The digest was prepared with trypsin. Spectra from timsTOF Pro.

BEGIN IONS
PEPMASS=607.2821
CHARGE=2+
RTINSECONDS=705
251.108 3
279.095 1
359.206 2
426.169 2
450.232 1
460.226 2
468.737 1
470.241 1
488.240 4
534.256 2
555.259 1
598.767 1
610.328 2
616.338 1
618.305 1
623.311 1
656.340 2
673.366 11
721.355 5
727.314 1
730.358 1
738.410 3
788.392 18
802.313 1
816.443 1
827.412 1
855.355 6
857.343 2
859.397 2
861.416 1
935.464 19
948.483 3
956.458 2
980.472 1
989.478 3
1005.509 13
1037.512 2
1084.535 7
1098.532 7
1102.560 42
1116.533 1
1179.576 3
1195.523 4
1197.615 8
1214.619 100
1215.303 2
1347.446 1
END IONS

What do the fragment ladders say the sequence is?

Precursor m/z = 607.2821, charge = 2+, neutral mass = 1212.550 Da.

The y ladder begins at 19.018 (water plus a proton) and is read from the C-terminus:
y? 359.206: +340.188 = a stretch that the mass alone does not identify
y? 488.240: +129.034 = E
y? 616.338: +128.098 = K
y? 673.366: +57.028 = G
y? 788.392: +115.026 = tentatively D
y? 935.464: +147.072 = F
y? 1098.532: +163.068 = Y
Between the last y ion and the whole peptide (MH+): 115.02 = D

The b series is read from the N-terminus and starts from a proton (1.007):
b2 279.095: +278.088 = a gap that may be D + Y, or M + M(+15.99) (this step gives no order)
b3 426.169: +147.074 = F
b? 855.355: +429.186 = a stretch that the mass alone does not identify
End of the b ladder to MH+ - H2O: 340.19 = a stretch that the mass alone does not identify

Result: DYF[115.026 Da]GKE[340.188 Da], incomplete where a mass is shown.

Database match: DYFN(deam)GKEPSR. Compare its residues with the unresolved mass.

115.026 Da is N(deam), whose residues add up to 115.027.
340.188 Da is PSR, whose residues add up to 340.186.
Total: 1212.541 Da calculated, 1212.550 Da from the precursor.

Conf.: 0.99
Peak assignments: 359.206 is y3, 488.240 is y4, 616.338 is y5, 673.366 is y6, 788.392 is y7, 935.464 is y8, 1098.532 is y9, 279.095 is b2, 426.169 is b3, 855.355 is b7, 470.241 is y4-H2O, 656.340 is y6-NH3, 598.767 is precursor-NH3^2+